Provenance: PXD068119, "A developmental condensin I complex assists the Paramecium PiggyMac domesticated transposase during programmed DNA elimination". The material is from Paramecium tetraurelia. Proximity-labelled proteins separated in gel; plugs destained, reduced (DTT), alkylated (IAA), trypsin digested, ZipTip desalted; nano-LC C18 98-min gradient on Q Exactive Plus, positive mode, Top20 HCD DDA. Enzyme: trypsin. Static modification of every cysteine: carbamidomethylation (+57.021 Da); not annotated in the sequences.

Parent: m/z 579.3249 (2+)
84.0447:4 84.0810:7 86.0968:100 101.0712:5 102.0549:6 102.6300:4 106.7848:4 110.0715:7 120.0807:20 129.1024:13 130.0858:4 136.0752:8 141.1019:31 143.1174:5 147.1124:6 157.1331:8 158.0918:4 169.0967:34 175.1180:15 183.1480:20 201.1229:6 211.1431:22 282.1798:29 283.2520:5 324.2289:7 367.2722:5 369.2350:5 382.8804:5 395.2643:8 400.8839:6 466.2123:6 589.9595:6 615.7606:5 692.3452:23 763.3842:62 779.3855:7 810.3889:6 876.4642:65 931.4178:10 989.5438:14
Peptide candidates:
#1 APIIAISTEDK	98%
Theoretical neutral mass: 1156.6340 Da; Intensity explained: 77%; Residues the ladder does not order: A1-P2, I6-D10
Assigned peaks:
E-H2O immonium	84.0447
K-NH3 immonium	84.0810
L/I immonium	86.0968
E immonium	102.0549
y1-H2O	129.1024
y1-NH3	130.0858
a2	141.1019
y1	147.1124
b2	169.0967
PI-CO internal	183.1480
IS internal	201.1229
PI internal	211.1431
b3	282.1798
PII internal	324.2289
a4	367.2722
b4	395.2643
y6	692.3452
y7	763.3842
y8	876.4642
y9	989.5438